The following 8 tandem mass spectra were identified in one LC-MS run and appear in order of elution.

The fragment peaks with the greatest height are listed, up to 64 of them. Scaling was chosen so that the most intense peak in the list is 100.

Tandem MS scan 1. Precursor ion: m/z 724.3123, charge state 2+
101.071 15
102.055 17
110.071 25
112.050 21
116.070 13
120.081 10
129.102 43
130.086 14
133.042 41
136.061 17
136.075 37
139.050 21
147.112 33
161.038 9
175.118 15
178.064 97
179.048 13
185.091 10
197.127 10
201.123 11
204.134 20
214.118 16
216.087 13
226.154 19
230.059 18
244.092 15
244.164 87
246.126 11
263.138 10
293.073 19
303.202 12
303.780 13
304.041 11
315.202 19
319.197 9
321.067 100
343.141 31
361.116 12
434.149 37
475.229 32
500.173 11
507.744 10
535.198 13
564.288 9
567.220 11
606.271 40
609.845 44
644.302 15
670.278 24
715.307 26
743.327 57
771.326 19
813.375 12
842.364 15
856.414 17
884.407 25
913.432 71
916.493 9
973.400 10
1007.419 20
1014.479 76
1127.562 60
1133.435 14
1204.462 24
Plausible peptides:
#1 C[Carbamidomethyl]C[Carbamidomethyl]LTGLHMC[Carbamidomethyl]APK: highly likely
Modifications: carbamidomethylation on C1, carbamidomethylation on C2 and carbamidomethylation on C9
Formula: C58H98N18O17S4
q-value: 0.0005
Ion assignments:
101.071 15 ?
102.055 17 ?
110.071 25 Imm-H
112.050 21 ?
116.070 13 ?
120.081 10 ?
129.102 43 y_1-H2O+
130.086 14 y_1-NH3+
133.042 41 a_1+
136.061 17 ?
136.075 37 ?
139.050 21 ?
147.112 33 y_1+
161.038 9 ?
175.118 15 ?
178.064 97 ?
179.048 13 ?
185.091 10 ?
197.127 10 ?
201.123 11 ?
204.134 20 ?
214.118 16 ?
216.087 13 ?
226.154 19 y_2-H2O+
230.059 18 ?
244.092 15 ?
244.164 87 y_2+
246.126 11 ?
263.138 10 ?
293.073 19 a_2+
303.202 12 ?
303.780 13 ?
304.041 11 ?
315.202 19 y_3+
319.197 9 ?
321.067 100 b_2+
343.141 31 ?
361.116 12 ?
434.149 37 b_3+
475.229 32 y_4+
500.173 11 HMC[Carbamidomethyl]A internal
507.744 10 y_9++
535.198 13 b_4+
564.288 9 y_10++
567.220 11 b_9++
606.271 40 y_5+
609.845 44 ?
644.302 15 y_11++
670.278 24 ?
715.307 26 precursor-H2O++
743.327 57 y_6+
771.326 19 ?
813.375 12 ?
842.364 15 b_7+
856.414 17 y_7+
884.407 25 ?
913.432 71 y_8+
916.493 9 ?
973.400 10 b_8+
1007.419 20 ?
1014.479 76 y_9+
1127.562 60 y_10+
1133.435 14 b_9+
1204.462 24 b_10+

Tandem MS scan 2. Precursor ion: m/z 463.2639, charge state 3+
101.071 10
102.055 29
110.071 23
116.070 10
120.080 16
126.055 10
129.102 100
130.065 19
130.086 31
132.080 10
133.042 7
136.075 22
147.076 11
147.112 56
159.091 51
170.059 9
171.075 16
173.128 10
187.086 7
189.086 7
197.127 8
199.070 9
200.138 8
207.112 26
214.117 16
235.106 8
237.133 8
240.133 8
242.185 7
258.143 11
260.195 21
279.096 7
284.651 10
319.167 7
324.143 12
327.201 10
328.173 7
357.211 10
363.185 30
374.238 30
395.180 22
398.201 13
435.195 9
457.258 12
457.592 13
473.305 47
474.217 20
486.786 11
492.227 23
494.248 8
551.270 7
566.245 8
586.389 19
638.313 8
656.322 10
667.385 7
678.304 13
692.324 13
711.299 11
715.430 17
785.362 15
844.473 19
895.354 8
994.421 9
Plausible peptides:
#1 QSSLKEEIVNLK: almost certain
Modifications: none
Formula: C60H106N16O21
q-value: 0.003
Ion assignments:
101.071 10 a_1+
102.055 29 Imm-E
110.071 23 ?
116.070 10 ?
120.080 16 ?
126.055 10 ?
129.102 100 y_1-H2O+
130.065 19 ?
130.086 31 y_1-NH3+
132.080 10 ?
133.042 7 ?
136.075 22 ?
147.076 11 ?
147.112 56 y_1+
159.091 51 ?
170.059 9 ?
171.075 16 ?
173.128 10 ?
187.086 7 ?
189.086 7 ?
197.127 8 ?
199.070 9 b_2-NH3+
200.138 8 ?
207.112 26 ?
214.117 16 ?
235.106 8 ?
237.133 8 ?
240.133 8 ?
242.185 7 y_2-H2O+
258.143 11 ?
260.195 21 y_2+
279.096 7 ?
284.651 10 ?
319.167 7 ?
324.143 12 ?
327.201 10 IVN internal
328.173 7 b_6-H2O++
357.211 10 y_3-NH3+
363.185 30 ?
374.238 30 y_3+
395.180 22 ?
398.201 13 b_4-H2O+
435.195 9 ?
457.258 12 precursor-H2O+++
457.592 13 precursor-H2O+++ isotope
473.305 47 y_4+
474.217 20 ?
486.786 11 y_8++
492.227 23 ?
494.248 8 ?
551.270 7 ?
566.245 8 ?
586.389 19 y_5+
638.313 8 ?
656.322 10 b_6-NH3+
667.385 7 ?
678.304 13 ?
692.324 13 ?
711.299 11 ?
715.430 17 y_6+
785.362 15 b_7-NH3+
844.473 19 y_7+
895.354 8 ?
994.421 9 ?
Apparently also in the isolation window: AWHVGC[Carbamidomethyl]WESEK [z=3] - y_3+ 363.185, b_3+ 395.180, y_4+ 492.227, b_4+ 494.248, b_5+ 551.270, y_5+ 678.304, b_6+ 711.299, y_7+ 895.354, y_8+ 994.421

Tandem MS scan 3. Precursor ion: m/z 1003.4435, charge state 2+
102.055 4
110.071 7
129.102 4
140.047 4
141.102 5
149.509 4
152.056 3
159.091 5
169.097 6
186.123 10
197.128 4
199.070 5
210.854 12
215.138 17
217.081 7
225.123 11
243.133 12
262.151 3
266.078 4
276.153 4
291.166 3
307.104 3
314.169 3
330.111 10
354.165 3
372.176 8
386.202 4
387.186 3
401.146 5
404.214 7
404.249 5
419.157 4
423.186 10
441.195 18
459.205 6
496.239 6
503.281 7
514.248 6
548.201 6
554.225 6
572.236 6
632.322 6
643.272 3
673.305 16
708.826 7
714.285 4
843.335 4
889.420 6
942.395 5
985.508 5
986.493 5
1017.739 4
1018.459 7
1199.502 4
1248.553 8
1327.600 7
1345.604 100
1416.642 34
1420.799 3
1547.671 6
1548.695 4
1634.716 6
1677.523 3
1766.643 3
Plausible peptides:
#1 EIESMAPTEEQEEVQEK: almost certain
Modifications: none
Formula: C82H132N20O36S
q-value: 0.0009
Ion assignments:
102.055 4 a_1+
110.071 7 ?
129.102 4 y_1-H2O+
140.047 4 ?
141.102 5 AP-CO internal
149.509 4 ?
152.056 3 ?
159.091 5 ?
169.097 6 AP internal
186.123 10 ?
197.128 4 ?
199.070 5 ES-H2O internal
210.854 12 ?
215.138 17 a_2+
217.081 7 ES internal
225.123 11 b_2-H2O+
243.133 12 b_2+
262.151 3 ?
266.078 4 ?
276.153 4 y_2+
291.166 3 ?
307.104 3 ?
314.169 3 ?
330.111 10 ?
354.165 3 b_3-H2O+
372.176 8 b_3+
386.202 4 y_3-H2O+
387.186 3 y_3-NH3+
401.146 5 ?
404.214 7 y_3+
404.249 5 ?
419.157 4 ESMA internal
423.186 10 ?
441.195 18 b_4-H2O+
459.205 6 b_4+
496.239 6 ?
503.281 7 y_4+
514.248 6 ?
548.201 6 ?
554.225 6 ?
572.236 6 b_5-H2O+
632.322 6 y_5+
643.272 3 b_6-H2O+
673.305 16 y_11++
708.826 7 y_12++
714.285 4 ?
843.335 4 ?
889.420 6 y_7+
942.395 5 ?
985.508 5 ?
986.493 5 ?
1017.739 4 ?
1018.459 7 y_8+
1199.502 4 ?
1248.553 8 y_10+
1327.600 7 y_11-H2O+
1345.604 100 y_11+
1416.642 34 y_12+
1420.799 3 ?
1547.671 6 y_13+
1548.695 4 ?
1634.716 6 y_14+
1677.523 3 ?
1766.643 3 ?

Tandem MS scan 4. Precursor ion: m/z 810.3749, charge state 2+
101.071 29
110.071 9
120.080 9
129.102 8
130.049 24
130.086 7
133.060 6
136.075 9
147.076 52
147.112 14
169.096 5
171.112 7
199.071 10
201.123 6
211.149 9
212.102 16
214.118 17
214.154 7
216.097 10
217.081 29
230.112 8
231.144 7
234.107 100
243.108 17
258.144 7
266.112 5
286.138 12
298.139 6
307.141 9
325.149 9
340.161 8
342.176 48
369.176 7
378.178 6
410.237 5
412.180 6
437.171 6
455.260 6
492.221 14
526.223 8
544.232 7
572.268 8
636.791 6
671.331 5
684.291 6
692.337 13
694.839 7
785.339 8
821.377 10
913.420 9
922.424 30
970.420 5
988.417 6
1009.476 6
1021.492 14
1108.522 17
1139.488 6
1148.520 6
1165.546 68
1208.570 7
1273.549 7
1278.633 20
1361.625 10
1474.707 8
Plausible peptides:
#1 NPAEAQYDGIEDVAK: highly likely
Modifications: none
Formula: C69H106N18O27
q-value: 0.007
Ion assignments:
101.071 29 Imm-Q
110.071 9 ?
120.080 9 ?
129.102 8 y_1-H2O+
130.049 24 ?
130.086 7 y_1-NH3+
133.060 6 ?
136.075 9 Imm-Y
147.076 52 ?
147.112 14 y_1+
169.096 5 ?
171.112 7 ?
199.071 10 ?
201.123 6 y_2-NH3+
211.149 9 ?
212.102 16 b_2+
214.118 17 ?
214.154 7 ?
216.097 10 ?
217.081 29 ?
230.112 8 ?
231.144 7 ?
234.107 100 ?
243.108 17 ?
258.144 7 ?
266.112 5 b_3-NH3+
286.138 12 ?
298.139 6 ?
307.141 9 ?
325.149 9 ?
340.161 8 ?
342.176 48 ?
369.176 7 ?
378.178 6 ?
410.237 5 ?
412.180 6 b_4+
437.171 6 ?
455.260 6 ?
492.221 14 ?
526.223 8 ?
544.232 7 ?
572.268 8 ?
636.791 6 ?
671.331 5 ?
684.291 6 ?
692.337 13 ?
694.839 7 ?
785.339 8 ?
821.377 10 ?
913.420 9 ?
922.424 30 ?
970.420 5 ?
988.417 6 ?
1009.476 6 y_9+
1021.492 14 ?
1108.522 17 ?
1139.488 6 ?
1148.520 6 ?
1165.546 68 ?
1208.570 7 y_11+
1273.549 7 ?
1278.633 20 ?
1361.625 10 ?
1474.707 8 ?
Apparently also in the isolation window: VNQIGSVTESINAC[Carbamidomethyl]K [z=2] - b_2+ 214.118, y_2+ 307.141, b_3+ 342.176, y_3+ 378.178, b_4+ 455.260, y_4+ 492.221, y_6+ 692.337, y_7+ 821.377, y_8+ 922.424, y_9+ 1021.492, y_10+ 1108.522, y_11+ 1165.546, y_12+ 1278.633

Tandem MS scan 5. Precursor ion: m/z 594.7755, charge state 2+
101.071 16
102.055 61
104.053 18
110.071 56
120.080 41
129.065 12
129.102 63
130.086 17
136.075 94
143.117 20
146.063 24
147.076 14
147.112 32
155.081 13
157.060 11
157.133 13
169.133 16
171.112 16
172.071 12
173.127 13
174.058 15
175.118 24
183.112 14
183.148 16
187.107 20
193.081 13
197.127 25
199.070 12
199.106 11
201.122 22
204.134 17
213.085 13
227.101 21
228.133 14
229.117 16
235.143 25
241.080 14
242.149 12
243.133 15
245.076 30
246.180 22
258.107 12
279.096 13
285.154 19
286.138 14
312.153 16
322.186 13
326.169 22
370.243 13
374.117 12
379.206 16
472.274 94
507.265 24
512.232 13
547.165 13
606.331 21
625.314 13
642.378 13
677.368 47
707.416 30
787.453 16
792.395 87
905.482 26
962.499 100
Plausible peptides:
#1 [Acetyl]-MEDEAVPEVK: almost certain
Modifications: acetylation on the N-terminus
Formula: C50H81N11O20S
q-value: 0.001
Ion assignments:
101.071 16 ?
102.055 61 Imm-E
104.053 18 Imm-M
110.071 56 ?
120.080 41 ?
129.065 12 ?
129.102 63 y_1-H2O+
130.086 17 y_1-NH3+
136.075 94 ?
143.117 20 ?
146.063 24 a_1+
147.076 14 ?
147.112 32 y_1+
155.081 13 ?
157.060 11 ?
157.133 13 ?
169.133 16 ?
171.112 16 ?
172.071 12 ?
173.127 13 ?
174.058 15 b_1+
175.118 24 ?
183.112 14 ?
183.148 16 ?
187.107 20 ?
193.081 13 ?
197.127 25 ?
199.070 12 ?
199.106 11 ?
201.122 22 ?
204.134 17 ?
213.085 13 ?
227.101 21 ?
228.133 14 ?
229.117 16 ?
235.143 25 ?
241.080 14 ?
242.149 12 ?
243.133 15 ?
245.076 30 ?
246.180 22 y_2+
258.107 12 ?
279.096 13 ?
285.154 19 ?
286.138 14 ?
312.153 16 ?
322.186 13 ?
326.169 22 ?
370.243 13 ?
374.117 12 ?
379.206 16 ?
472.274 94 y_4+
507.265 24 ?
512.232 13 ?
547.165 13 b_4+
606.331 21 ?
625.314 13 ?
642.378 13 y_6+
677.368 47 ?
707.416 30 ?
787.453 16 ?
792.395 87 ?
905.482 26 ?
962.499 100 ?

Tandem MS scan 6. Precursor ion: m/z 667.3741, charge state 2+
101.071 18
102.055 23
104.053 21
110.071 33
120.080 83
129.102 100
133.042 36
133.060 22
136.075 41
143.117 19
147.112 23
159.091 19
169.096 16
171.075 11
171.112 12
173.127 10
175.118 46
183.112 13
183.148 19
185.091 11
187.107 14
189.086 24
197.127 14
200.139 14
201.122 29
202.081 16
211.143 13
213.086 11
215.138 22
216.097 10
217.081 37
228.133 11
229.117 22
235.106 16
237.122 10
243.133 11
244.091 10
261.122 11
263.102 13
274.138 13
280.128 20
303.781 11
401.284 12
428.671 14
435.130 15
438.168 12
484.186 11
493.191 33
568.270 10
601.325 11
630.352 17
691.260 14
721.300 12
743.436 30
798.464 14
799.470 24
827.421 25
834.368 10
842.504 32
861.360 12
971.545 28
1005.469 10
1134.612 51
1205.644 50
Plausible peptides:
#1 KAYEVLNDILR: almost certain
Modifications: none
Formula: C60H100N16O18
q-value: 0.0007
Ion assignments:
101.071 18 ?
102.055 23 Imm-E
104.053 21 ?
110.071 33 ?
120.080 83 ?
129.102 100 ?
133.042 36 ?
133.060 22 ?
136.075 41 Imm-Y
143.117 19 ?
147.112 23 ?
159.091 19 ?
169.096 16 ?
171.075 11 ?
171.112 12 ?
173.127 10 ?
175.118 46 y_1+
183.112 13 b_2-NH3+
183.148 19 ?
185.091 11 ?
187.107 14 ?
189.086 24 ?
197.127 14 ?
200.139 14 b_2+
201.122 29 ?
202.081 16 ?
211.143 13 ?
213.086 11 ?
215.138 22 ?
216.097 10 ?
217.081 37 ?
228.133 11 ?
229.117 22 ?
235.106 16 ?
237.122 10 ?
243.133 11 ?
244.091 10 ?
261.122 11 ?
263.102 13 ?
274.138 13 ?
280.128 20 ?
303.781 11 ?
401.284 12 y_3+
428.671 14 ?
435.130 15 ?
438.168 12 ?
484.186 11 ?
493.191 33 ?
568.270 10 ?
601.325 11 ?
630.352 17 y_5+
691.260 14 ?
721.300 12 ?
743.436 30 y_6+
798.464 14 ?
799.470 24 ?
827.421 25 ?
834.368 10 ?
842.504 32 y_7+
861.360 12 ?
971.545 28 y_8+
1005.469 10 ?
1134.612 51 y_9+
1205.644 50 y_10+

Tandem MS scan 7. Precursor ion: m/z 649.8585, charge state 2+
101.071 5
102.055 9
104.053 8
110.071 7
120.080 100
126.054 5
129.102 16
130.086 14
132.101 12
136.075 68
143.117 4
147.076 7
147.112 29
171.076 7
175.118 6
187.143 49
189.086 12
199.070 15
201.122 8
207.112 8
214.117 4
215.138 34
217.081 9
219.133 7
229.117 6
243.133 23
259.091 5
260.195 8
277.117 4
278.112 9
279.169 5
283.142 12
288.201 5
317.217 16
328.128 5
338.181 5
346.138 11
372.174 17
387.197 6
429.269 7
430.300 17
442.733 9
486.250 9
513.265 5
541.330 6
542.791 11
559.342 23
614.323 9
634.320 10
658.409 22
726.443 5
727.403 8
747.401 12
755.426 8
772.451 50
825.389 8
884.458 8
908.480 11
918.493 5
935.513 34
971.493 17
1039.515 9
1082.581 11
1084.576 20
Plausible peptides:
#1 TILSHIENMIK: almost certain
Modifications: none
Formula: C57H99N15O17S
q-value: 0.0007
Ion assignments:
101.071 5 ?
102.055 9 Imm-E
104.053 8 Imm-M
110.071 7 Imm-H
120.080 100 ?
126.054 5 ?
129.102 16 y_1-H2O+
130.086 14 y_1-NH3+
132.101 12 ?
136.075 68 ?
143.117 4 ?
147.076 7 ?
147.112 29 y_1+
171.076 7 ?
175.118 6 ?
187.143 49 a_2+
189.086 12 ?
199.070 15 ?
201.122 8 ?
207.112 8 ?
214.117 4 ?
215.138 34 b_2+
217.081 9 ?
219.133 7 ?
229.117 6 ?
243.133 23 ?
259.091 5 ?
260.195 8 y_2+
277.117 4 ?
278.112 9 ?
279.169 5 ?
283.142 12 ?
288.201 5 ?
317.217 16 ?
328.128 5 ?
338.181 5 LSH internal
346.138 11 ?
372.174 17 ?
387.197 6 ?
429.269 7 ?
430.300 17 ?
442.733 9 y_7++
486.250 9 y_8++
513.265 5 ?
541.330 6 ?
542.791 11 y_9++
559.342 23 ?
614.323 9 ?
634.320 10 y_5+
658.409 22 ?
726.443 5 ?
727.403 8 ?
747.401 12 y_6+
755.426 8 ?
772.451 50 ?
825.389 8 ?
884.458 8 y_7+
908.480 11 b_8+
918.493 5 ?
935.513 34 ?
971.493 17 y_8+
1039.515 9 b_9+
1082.581 11 ?
1084.576 20 y_9+
Apparently also in the isolation window: ESFYNVELGIK [z=2] - b_2+ 217.081, y_3+ 317.217, y_4+ 430.300, y_5+ 559.342, y_6+ 658.409, y_7+ 772.451, y_8+ 935.513, y_9+ 1082.581

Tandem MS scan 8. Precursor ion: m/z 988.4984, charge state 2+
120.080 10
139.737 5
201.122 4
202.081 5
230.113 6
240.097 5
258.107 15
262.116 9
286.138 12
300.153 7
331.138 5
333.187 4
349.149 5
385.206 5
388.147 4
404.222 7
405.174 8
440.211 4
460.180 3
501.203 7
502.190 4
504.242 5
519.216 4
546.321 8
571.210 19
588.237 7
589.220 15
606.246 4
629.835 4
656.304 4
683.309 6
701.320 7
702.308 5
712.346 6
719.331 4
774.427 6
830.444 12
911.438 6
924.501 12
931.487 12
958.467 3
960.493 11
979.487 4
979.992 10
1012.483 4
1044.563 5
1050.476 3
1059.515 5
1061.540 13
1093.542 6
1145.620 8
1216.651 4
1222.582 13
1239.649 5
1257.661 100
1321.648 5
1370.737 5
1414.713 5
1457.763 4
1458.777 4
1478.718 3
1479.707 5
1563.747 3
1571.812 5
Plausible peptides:
#1 ADVVLDM[Oxidation]ATLTGAQGIATGR: highly likely
Modifications: oxidation on M7
Formula: C82H142N24O30S
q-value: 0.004
Ion assignments:
120.080 10 ?
139.737 5 ?
201.122 4 ?
202.081 5 ?
230.113 6 ?
240.097 5 ?
258.107 15 ?
262.116 9 ?
286.138 12 b_3+
300.153 7 ?
331.138 5 ?
333.187 4 y_3+
349.149 5 ?
385.206 5 b_4+
388.147 4 ?
404.222 7 y_4+
405.174 8 ?
440.211 4 ?
460.180 3 ?
501.203 7 ?
502.190 4 ?
504.242 5 ?
519.216 4 ?
546.321 8 ?
571.210 19 ?
588.237 7 ?
589.220 15 ?
606.246 4 ?
629.835 4 ?
656.304 4 ?
683.309 6 ?
701.320 7 ?
702.308 5 ?
712.346 6 ?
719.331 4 ?
774.427 6 ?
830.444 12 y_9+
911.438 6 ?
924.501 12 ?
931.487 12 y_10+
958.467 3 ?
960.493 11 ?
979.487 4 ?
979.992 10 precursor-NH3++
1012.483 4 ?
1044.563 5 y_11+
1050.476 3 ?
1059.515 5 ?
1061.540 13 ?
1093.542 6 ?
1145.620 8 y_12+
1216.651 4 y_13+
1222.582 13 ?
1239.649 5 ?
1257.661 100 ?
1321.648 5 ?
1370.737 5 ?
1414.713 5 y_15-CH4SO+
1457.763 4 ?
1458.777 4 ?
1478.718 3 y_15+
1479.707 5 ?
1563.747 3 ?
1571.812 5 ?

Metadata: Species: Actinia fragacea. The sample: extract: SDT buffer protein extract, trypsin digest. Proteolysis was carried out with trypsin. Instrument: Q Exactive HF, HCD.